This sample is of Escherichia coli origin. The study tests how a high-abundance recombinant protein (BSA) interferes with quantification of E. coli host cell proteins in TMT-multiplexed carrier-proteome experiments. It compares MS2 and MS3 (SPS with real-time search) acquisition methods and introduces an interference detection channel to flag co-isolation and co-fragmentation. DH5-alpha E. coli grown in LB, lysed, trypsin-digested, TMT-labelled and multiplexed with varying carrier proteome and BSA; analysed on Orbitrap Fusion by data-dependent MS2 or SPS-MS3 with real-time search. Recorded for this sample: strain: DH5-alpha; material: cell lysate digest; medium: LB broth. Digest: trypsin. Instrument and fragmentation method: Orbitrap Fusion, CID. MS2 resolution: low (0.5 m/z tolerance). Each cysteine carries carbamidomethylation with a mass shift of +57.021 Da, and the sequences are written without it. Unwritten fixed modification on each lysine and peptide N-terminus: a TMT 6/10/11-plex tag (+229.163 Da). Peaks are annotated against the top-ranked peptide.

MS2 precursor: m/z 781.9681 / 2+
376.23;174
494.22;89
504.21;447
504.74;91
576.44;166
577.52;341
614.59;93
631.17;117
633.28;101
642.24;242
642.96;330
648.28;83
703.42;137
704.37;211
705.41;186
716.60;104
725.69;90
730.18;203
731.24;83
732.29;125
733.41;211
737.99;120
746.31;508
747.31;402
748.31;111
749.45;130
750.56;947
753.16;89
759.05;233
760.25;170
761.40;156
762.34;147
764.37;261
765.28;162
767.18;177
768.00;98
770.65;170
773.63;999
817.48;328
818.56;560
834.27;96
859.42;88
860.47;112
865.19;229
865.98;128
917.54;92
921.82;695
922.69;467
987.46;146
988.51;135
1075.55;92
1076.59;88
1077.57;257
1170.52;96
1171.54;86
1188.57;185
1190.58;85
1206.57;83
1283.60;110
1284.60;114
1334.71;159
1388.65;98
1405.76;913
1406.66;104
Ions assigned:
m/z 376.23: y1
m/z 576.44: y3
m/z 704.37: y5
m/z 817.48: y6
m/z 631.17: b5
m/z 746.31: b6
m/z 859.42: b7
m/z 987.46: b9
Shortlist:
* GSIGSDLGASIK (very high, 99%)
Molecular formula: C62[13C]8H121N15[15N]2O22; Precursor error: +8.7 ppm; Explained intensity: 12%; Cleavages seen: 5 of 11; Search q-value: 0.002; Protein match: Sec-independent protein translocase protein TatA (tatA, P69430); Residues: 26-37; Observed mass: 1561.922 Da; Peptide ends: one end was not made by the enzyme